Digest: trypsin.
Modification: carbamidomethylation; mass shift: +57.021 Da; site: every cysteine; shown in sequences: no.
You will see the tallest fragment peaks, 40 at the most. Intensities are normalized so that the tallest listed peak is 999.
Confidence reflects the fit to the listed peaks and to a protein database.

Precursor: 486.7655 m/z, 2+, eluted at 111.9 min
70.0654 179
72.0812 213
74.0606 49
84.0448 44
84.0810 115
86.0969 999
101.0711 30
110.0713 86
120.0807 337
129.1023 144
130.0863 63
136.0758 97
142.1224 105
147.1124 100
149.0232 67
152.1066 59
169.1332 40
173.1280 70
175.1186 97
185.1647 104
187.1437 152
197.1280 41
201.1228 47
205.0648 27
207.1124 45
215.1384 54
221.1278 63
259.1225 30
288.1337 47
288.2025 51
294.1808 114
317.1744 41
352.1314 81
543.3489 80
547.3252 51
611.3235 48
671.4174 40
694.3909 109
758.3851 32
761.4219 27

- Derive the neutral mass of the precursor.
  Result 971.516 Da; calc: (m/z − 1.00728) × 2.

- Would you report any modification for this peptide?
  Yes. Present: oxidation on M5.

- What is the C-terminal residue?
  Lysine (K).

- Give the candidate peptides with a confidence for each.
  LTFGM(+15.99)IFK, probability 0.99

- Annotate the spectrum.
  y1+: 147.1124
y2+: 294.1808
y5+: 611.3235
y6+: 758.3851
b2+: 215.1384
y1-H2O+: 129.1023
y1-NH3+: 130.0863
y5-CH4SO+: 547.3252
y6-CH4SO+: 694.3909
b2-H2O+: 197.1280
a2+: 187.1437
int GM(+15.99): 205.0648
int FGM(+15.99): 352.1314
immonium T: 74.0606
immonium K-NH3: 84.0810
immonium L/I: 86.0969
immonium F: 120.0807

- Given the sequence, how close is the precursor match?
  The theoretical value, m/z 486.7648, yields a relative error of +1.5 ppm.